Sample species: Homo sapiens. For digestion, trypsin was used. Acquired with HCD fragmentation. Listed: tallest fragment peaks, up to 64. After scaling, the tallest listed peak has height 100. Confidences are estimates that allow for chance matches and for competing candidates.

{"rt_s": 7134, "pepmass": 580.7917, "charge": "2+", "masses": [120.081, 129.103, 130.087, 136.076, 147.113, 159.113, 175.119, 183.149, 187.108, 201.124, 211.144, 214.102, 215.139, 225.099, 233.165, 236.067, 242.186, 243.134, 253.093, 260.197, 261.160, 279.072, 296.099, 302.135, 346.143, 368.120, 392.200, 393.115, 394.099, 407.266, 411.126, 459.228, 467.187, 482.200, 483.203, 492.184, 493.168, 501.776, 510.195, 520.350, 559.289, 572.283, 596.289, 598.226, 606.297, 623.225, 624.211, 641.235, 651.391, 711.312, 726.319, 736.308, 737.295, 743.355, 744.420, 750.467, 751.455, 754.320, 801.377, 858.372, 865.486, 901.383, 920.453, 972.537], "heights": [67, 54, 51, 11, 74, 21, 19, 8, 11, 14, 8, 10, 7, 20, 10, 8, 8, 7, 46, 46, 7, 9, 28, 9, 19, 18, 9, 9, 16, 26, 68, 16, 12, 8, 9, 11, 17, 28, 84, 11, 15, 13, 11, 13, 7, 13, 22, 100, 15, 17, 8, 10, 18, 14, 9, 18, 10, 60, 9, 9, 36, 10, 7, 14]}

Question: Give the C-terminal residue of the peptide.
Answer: Lysine, i.e. K.

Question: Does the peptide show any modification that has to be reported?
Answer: Yes, this peptide carries carbamylation on the N-terminus.

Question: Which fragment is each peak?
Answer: 147.113 is y1 | 260.197 is y2 | 407.266 is y3 | 520.350 is y4 | 651.391 is y5 | 865.486 is y7 | 501.776 is y8^2 | 296.099 is b2 | 411.126 is b3 | 510.195 is b4 | 641.235 is b5 | 754.320 is b6 | 901.383 is b7 | 129.103 is y1-H2O | 130.087 is y1-NH3 | 242.186 is y2-H2O | 393.115 is b3-H2O | 492.184 is b4-H2O | 623.225 is b5-H2O | 736.308 is b6-H2O | 482.200 is a4 | 572.283 is p-NH3^2 | 225.099 is int. HD-CO | 233.165 is int. LF-CO | 253.093 is int. HD | 261.160 is int. LF | 346.143 is int. DVM | 392.200 is int. MLF | 459.228 is int. DVML | 483.203 is int. HDVM | 120.081 is Imm-F

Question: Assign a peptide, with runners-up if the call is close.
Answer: (carb)-DHDVMLFLK, near certain

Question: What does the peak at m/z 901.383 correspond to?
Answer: m/z 901.383 = b7; the first 7 residues (DHDVMLF), charge 1+.